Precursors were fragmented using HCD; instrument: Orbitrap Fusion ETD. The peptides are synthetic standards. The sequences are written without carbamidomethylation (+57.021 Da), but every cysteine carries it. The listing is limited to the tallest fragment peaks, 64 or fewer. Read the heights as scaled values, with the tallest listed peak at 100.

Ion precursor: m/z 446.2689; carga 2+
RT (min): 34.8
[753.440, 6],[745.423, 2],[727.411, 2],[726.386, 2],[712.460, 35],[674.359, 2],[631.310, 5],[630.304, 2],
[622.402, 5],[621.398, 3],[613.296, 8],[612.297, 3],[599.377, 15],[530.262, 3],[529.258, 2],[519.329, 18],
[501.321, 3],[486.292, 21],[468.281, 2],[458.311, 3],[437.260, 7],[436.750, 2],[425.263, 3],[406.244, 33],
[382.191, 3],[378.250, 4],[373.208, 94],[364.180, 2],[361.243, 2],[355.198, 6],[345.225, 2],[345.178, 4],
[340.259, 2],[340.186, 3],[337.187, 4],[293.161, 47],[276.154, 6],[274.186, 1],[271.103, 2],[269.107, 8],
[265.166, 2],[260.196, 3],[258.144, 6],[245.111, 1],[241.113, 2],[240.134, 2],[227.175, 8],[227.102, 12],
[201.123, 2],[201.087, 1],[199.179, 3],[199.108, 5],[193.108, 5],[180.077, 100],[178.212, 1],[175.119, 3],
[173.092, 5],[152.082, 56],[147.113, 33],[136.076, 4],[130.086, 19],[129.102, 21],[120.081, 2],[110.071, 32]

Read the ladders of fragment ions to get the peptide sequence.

In neutral form, the 2+ precursor at m/z 446.2689 has a mass of 890.523 Da.

We read the y series from the C-terminus, starting from water plus a proton (19.018):
y1 147.113: +128.095 = K
y2 276.154: +129.041 = E
y3 373.208: +97.054 = P
y4 486.292: +113.084 = L/I
y5 599.377: +113.085 = L/I
y6 712.460: +113.083 = L/I
Subtracting the last y ion from MH+: 179.07 = H with the terminal +42.01

b ladder (N-terminus first), start = proton (1.007):
b1 180.077: +179.070 = H with the terminal +42.01
b2 293.161: +113.084 = L/I
b3 406.244: +113.083 = L/I
b4 519.329: +113.085 = L/I
b6 745.423: +226.094 = a gap (could be E + P, in either order)
Last b ion to MH+ minus water: 128.10 = K

The matched peptide reads (ac)-HLILPEK and has a calculated mass of 890.523 Da. The mass differences alone cannot distinguish L from I.

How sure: probable, 90%
Identified fragments:
y1: 147.113
y2: 276.154
y3: 373.208
y4: 486.292
y5: 599.377
y6: 712.460
b1: 180.077
b2: 293.161
b3: 406.244
b4: 519.329
b6: 745.423
y1-H2O: 129.102
y1-NH3: 130.086
y2-H2O: 258.144
y3-H2O: 355.198
y4-H2O: 468.281
b4-H2O: 501.321
b6-H2O: 727.411
a1: 152.082
a2: 265.166
a3: 378.250
p-H2O++: 437.260
int. PE-CO: 199.108
int. LI-CO: 199.179
int. PE: 227.102
int. LI: 227.175
int. LPE: 340.186
int. LIL: 340.259
imm H: 110.071